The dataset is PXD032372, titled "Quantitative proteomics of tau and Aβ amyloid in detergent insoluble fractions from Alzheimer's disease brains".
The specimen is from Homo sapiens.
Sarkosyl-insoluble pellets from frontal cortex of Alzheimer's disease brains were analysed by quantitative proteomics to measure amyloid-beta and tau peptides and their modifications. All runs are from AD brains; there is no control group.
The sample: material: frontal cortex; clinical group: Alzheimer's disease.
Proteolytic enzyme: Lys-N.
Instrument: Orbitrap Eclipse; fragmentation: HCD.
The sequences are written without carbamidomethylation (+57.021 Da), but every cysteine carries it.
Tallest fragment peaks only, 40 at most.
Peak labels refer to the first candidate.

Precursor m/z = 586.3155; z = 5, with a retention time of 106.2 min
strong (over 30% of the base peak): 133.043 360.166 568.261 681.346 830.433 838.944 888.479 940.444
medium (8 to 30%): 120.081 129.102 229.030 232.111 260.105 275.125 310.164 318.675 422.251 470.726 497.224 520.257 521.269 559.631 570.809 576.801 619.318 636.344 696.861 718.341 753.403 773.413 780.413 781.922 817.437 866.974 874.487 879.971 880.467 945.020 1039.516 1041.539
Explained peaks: imm F 120.081; imm C(cam) 133.043; int VC-CO 232.111; int VC 260.105; int HH 275.125; b5-NH3++ 310.164; b5++ 318.675; y3 360.166; b3 422.251; y8++ 470.726; y4 497.224; y9++ 520.257; b14+++ 559.631; y5 568.261; y10++ 576.801; b5-NH3 619.318; b5 636.344; y6 681.346; b13-NH3++ 773.413; y7 780.413; b13++ 781.922; b14-NH3++ 830.433; b14++ 838.944; b15-NH3++ 879.971; b15-NH3++ iso1 880.467; b15++ 888.479; y8 940.444; b16++ 945.020; y9 1039.516
Sequence: (+43.01)-KLHVDPENFRLLGNVLVCVLAHHFG - 65%; another sequence or form - 35%
Observed mass: 2926.541 Da